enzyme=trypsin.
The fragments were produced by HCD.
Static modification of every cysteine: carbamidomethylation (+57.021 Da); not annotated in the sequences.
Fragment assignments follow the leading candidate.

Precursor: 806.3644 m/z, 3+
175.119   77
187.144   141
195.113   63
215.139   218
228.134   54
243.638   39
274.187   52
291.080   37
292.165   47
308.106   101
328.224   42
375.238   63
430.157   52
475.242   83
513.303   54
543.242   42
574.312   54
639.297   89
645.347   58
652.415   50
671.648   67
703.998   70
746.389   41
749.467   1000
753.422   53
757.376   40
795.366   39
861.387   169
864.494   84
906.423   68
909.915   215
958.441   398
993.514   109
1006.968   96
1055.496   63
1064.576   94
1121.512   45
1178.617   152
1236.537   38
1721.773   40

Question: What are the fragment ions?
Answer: 175.119 -> y(1) +R; 475.242 -> y(3) +YH; 574.312 -> y(4) +V; 645.347 -> y(5) +A; 906.423 -> y(7) +TC; 1121.512 -> y(9) +QS; 1236.537 -> y(10) +N(+0.98); 1721.773 -> y(14); 861.387 -> y(14)++; 909.915 -> y(15)++ +P; 958.441 -> y(16)++ +P; 1006.968 -> y(17)++ +P; 671.648 -> y(17)+++; 1055.496 -> y(18)++ +P; 703.998 -> y(18)+++; 308.106 -> b(2) +FC; 292.165 -> internal PPP

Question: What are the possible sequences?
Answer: FCPPPPPPYQN(+0.98)QSTCAVYHR (fairly high, 90%)